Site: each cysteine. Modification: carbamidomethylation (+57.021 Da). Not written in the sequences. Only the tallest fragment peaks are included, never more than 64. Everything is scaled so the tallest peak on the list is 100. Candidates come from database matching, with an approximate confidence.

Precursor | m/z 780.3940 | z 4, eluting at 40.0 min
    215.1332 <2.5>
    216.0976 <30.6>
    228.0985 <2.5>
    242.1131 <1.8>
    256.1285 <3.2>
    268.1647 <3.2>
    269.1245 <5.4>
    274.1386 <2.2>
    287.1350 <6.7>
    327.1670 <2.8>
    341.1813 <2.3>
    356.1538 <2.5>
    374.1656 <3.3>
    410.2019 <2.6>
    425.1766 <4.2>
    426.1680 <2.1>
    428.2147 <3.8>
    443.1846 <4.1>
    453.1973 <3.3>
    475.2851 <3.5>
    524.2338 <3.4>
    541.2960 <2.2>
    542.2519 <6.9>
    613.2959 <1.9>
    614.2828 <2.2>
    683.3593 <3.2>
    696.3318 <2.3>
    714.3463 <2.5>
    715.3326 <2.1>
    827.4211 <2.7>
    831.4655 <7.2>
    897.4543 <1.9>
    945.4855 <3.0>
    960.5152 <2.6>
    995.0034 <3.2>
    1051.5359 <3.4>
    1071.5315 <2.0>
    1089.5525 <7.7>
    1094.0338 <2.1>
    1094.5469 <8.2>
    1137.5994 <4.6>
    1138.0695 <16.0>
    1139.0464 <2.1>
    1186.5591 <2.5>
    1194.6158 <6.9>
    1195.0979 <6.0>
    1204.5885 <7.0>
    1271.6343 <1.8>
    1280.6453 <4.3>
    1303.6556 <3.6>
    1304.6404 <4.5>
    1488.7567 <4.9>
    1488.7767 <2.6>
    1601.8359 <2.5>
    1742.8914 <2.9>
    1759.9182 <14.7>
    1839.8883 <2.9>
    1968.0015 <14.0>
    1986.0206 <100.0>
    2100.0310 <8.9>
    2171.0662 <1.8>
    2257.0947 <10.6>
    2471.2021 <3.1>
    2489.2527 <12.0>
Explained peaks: b_2 = 216.0976, SSV-H2O internal = 256.1285, b_3-H2O = 269.1245, SSV internal = 274.1386, b_3 = 287.1350, b_4-H2O = 356.1538, b_4 = 374.1656, b_5-H2O = 443.1846, y_4 = 475.2851, b_6-H2O = 542.2519, b_7-H2O = 613.2959, b_7-NH3 = 614.2828, b_8-H2O = 714.3463, b_8-NH3 = 715.3326, b_9-H2O = 827.4211, y_8 = 831.4655, y_9 = 960.5152, y_10-H2O = 1071.5315, y_10 = 1089.5525, y_21++ = 1094.0338, y_11-H2O = 1186.5591, y_11 = 1204.5885, y_25-NH3++ = 1271.6343, y_12 = 1303.6556, y_14 = 1488.7567, y_15 = 1601.8359, y_17-NH3 = 1742.8914, y_17 = 1759.9182, y_19-H2O = 1968.0015, y_19 = 1986.0206, y_20 = 2100.0310, y_22-NH3 = 2257.0947, y_24-NH3 = 2471.2021
Ranked matches:
1. NTASSVATLSSNPEGTLGKVDEEGGNKNTLK, 99%
Modified residues: none; Mass error: +1.4 ppm; Matched intensity: 69%; Backbone bonds with an ion: 15 of 30; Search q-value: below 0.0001; Organism: Sordaria macrospora; Neutral mass: 3117.547 Da; Order not fixed by the main ion series: N1-T2, S5-S10, P13-E14, G15-T16, G18-K19, G24-K27, N28-K31

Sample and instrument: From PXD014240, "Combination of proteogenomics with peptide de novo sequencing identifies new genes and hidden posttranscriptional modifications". Sample from Sordaria macrospora. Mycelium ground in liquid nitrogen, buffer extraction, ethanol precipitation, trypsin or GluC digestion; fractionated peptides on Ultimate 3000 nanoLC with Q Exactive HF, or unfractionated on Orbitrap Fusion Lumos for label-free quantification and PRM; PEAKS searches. Sample details: strain: R19027 (wild type); genotype: wild type; genome: PRJNA391581; material: mycelium; time: 7 days; medium: BMM liquid medium; method: trypsin digestion, pH 8. Peptides were generated by digestion with trypsin.